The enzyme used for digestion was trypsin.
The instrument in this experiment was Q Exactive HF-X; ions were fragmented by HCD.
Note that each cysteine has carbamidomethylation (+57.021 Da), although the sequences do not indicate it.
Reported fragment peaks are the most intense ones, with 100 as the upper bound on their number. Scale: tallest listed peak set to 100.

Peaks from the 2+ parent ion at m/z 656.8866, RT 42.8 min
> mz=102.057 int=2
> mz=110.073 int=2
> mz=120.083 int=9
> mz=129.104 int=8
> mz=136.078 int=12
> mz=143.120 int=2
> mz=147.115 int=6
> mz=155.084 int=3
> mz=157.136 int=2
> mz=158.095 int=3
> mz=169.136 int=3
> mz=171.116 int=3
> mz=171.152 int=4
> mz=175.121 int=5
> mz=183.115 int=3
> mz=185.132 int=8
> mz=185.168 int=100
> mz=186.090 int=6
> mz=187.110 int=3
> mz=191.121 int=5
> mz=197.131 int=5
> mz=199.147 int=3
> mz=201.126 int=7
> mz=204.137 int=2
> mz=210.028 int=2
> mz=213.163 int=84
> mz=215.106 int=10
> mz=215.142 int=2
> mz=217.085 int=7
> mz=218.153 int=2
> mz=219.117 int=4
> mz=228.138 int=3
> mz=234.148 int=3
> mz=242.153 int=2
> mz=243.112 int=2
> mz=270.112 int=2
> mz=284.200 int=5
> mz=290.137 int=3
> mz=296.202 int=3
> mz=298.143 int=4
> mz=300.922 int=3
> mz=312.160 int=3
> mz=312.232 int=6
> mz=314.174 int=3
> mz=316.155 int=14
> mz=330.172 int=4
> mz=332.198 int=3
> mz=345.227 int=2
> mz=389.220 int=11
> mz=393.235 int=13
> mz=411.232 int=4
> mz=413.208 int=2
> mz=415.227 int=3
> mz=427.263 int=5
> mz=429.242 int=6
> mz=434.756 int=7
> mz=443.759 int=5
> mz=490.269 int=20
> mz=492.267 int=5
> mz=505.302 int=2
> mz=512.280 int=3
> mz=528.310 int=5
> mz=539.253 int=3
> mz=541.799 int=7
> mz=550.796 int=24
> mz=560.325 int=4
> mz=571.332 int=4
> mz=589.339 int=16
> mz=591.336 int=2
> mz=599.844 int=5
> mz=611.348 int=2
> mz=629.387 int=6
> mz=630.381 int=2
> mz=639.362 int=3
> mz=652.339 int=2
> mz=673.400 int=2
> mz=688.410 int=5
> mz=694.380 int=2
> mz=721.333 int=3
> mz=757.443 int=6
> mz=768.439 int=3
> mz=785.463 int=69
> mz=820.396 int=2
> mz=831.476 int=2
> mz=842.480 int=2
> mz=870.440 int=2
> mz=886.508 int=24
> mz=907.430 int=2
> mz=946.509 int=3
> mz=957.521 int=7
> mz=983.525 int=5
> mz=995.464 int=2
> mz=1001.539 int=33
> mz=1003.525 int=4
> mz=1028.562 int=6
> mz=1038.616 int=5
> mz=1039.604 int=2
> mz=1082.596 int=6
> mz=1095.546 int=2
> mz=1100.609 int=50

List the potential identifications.
LVVDTPVVTGNAK - 0.99

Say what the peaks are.
185.168  a2
213.163  b2
785.463  y8
1100.609  y11
1001.539  y10
886.508  y9
490.269  y5
589.339  y6
316.155  int VDT
393.235  y8 2+
389.220  y4
215.106  int VD
129.104  y1-H2O
201.126  y2-NH3
217.085  int DT
541.799  y11-H2O 2+
434.756  y9-H2O 2+
186.090  int NA
312.232  b3
1082.596  y11-H2O
147.115  y1
443.759  y9 2+
688.410  y7
427.263  b4
197.131  int PV
528.310  b5
983.525  y10-H2O
492.267  y10-H2O 2+
571.332  y6-H2O
171.152  int VV-CO
298.143  int VDT-H2O
158.095  int NA-CO
169.136  int PV-CO
187.110  int VD-CO
332.198  y3
768.439  y8-NH3
415.227  int VVDT
296.202  int PVV
199.147  int VV
314.174  int VVD
218.153  y2
591.336  y12-H2O 2+
243.112  int GNA
413.208  int VDTP
Further peaks fit a co-eluting peptide: LVPGDGTITINGR (2+), giving y1 175.121, y5 560.325, y8 831.476, y9 946.509, y10 1003.525